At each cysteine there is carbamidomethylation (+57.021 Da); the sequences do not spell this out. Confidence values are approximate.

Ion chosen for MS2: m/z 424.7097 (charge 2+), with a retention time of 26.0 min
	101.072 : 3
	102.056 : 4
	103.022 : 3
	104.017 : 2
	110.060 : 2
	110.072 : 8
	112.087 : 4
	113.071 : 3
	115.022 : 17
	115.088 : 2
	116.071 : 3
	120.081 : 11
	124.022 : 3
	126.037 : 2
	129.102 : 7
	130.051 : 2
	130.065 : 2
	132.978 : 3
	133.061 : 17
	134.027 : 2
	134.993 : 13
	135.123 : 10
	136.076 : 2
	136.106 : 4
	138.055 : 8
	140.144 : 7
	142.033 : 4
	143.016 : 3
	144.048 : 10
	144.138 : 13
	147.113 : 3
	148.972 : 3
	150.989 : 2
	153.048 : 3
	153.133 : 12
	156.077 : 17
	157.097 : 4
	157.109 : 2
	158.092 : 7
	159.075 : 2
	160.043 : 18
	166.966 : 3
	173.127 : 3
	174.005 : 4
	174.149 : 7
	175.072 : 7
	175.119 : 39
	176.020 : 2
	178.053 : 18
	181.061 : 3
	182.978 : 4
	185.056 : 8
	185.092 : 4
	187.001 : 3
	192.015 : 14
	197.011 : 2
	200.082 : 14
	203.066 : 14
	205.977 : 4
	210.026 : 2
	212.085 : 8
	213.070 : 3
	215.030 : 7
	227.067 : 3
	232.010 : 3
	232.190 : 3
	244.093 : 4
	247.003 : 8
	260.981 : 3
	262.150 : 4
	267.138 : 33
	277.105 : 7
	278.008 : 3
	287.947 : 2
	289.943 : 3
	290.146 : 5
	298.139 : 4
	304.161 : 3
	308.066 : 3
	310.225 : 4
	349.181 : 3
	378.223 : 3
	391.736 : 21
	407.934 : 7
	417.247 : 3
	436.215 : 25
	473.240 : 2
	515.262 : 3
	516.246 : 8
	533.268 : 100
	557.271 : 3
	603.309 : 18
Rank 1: DSLPSSSR
Confidence in the match: 99%
PTMs: none | Chemical formula: C33H57N11O15 | Calculated mass: 847.4036 Da | Precursor mass error: +1.5 ppm | Intensity explained: 37% | Bonds covered: 6 of 7 | Protein: Zinc finger and BTB domain containing 10 (Zbtb10, E9Q8X5) | Protein's organism: Mus musculus | Neutral mass: 847.405 Da | Residues whose order the peaks leave open: D1-S2
Peak identities: 175.119 [y1], 262.150 [y2], 349.181 [y3], 436.215 [y4], 533.268 [y5], 267.138 [y5^2], 203.066 [b2], 157.109 [y1-H2O], 158.092 [y1-NH3], 515.262 [y5-H2O], 516.246 [y5-NH3], 185.056 [b2-H2O], 298.139 [b3-H2O], 175.072 [a2], 112.087 [Imm-R-NH3]

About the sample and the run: The sample derives from Mus musculus. The study asks whether TET1 has catalytic activity-independent functions at bivalent genes in mouse embryonic stem cells by mapping its protein interactome. FLAG-tagged TET1 immunoprecipitates were compared with empty-vector immunoprecipitates by SILAC, in two label-swapped biological replicates. Sample conditions: material: embryonic stem cells; silac mix: Tet1 FLAG IP (light) vs empty vector IP (heavy). The peptides come from proteins digested with trypsin. Mass spectrometer: LTQ Orbitrap Velos. Fragmentation method: HCD.